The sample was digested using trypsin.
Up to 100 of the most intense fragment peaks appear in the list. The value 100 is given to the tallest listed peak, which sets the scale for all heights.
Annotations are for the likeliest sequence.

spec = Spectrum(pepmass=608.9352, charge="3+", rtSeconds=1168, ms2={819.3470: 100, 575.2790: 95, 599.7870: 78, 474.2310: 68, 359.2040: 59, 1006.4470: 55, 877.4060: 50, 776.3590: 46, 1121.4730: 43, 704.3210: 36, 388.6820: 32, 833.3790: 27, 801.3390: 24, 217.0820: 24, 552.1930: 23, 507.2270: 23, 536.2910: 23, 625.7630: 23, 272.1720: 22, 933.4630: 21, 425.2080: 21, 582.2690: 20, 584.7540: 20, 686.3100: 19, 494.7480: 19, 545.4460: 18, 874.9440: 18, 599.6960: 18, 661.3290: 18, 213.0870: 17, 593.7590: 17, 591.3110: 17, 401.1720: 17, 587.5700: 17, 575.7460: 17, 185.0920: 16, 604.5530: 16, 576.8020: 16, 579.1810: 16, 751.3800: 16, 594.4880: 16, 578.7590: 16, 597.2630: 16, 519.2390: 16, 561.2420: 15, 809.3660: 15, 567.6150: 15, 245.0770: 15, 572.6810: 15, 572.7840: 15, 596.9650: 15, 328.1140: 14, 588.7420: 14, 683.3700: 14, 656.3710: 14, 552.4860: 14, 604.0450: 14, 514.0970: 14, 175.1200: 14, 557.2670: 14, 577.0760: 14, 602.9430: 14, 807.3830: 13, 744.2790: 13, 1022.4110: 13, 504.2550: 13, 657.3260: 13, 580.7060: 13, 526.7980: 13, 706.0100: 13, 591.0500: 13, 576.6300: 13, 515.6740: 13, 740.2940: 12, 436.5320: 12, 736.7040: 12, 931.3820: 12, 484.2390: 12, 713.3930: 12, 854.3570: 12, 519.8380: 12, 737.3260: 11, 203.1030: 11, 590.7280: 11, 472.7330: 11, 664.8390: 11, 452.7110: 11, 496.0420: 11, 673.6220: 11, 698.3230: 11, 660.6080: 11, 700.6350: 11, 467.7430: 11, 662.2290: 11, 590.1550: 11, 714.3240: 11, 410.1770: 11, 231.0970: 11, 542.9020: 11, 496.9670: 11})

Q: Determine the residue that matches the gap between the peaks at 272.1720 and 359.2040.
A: The residue mass of serine (S) is 87.0320, which matches the gap of 87.0320.

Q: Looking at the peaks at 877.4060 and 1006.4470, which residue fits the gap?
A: The distance between the peaks is 129.0410, which fits the residue mass of glutamate (E), 129.0426.

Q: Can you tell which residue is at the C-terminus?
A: Residue: arginine (R).

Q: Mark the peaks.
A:
- y1 +R, 175.1200
- y2 +P, 272.1720
- y3 +S, 359.2040
- y4 +D, 474.2310
- y5 +T, 575.2790
- y6 +E, 704.3210
- y7 +D, 819.3470
- y7++, 410.1770
- b5, 661.3290
- b6 +D, 776.3590
- b6++, 388.6820
- b7 +T, 877.4060
- b8 +E, 1006.4470
- b9 +D, 1121.4730
- b9++, 561.2420
- b10++ +E, 625.7630
- y5-H2O, 557.2670
- y6-H2O, 686.3100
- y7-H2O, 801.3390
- y7-H2O++, 401.1720
- y14-H2O++, 854.3570

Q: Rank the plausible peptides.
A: VFREEDTEDETDSPR
P(correct): 0.99

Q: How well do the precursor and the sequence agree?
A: By calculation the m/z is 608.9343, which means an error of +1.5 ppm.

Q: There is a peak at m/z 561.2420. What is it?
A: Identity of m/z 561.2420: b9++ - the first 9 residues (VFREEDTED), charge 2+.

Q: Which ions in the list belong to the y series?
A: y1, y2, y3, y4, y5, y6 and y7.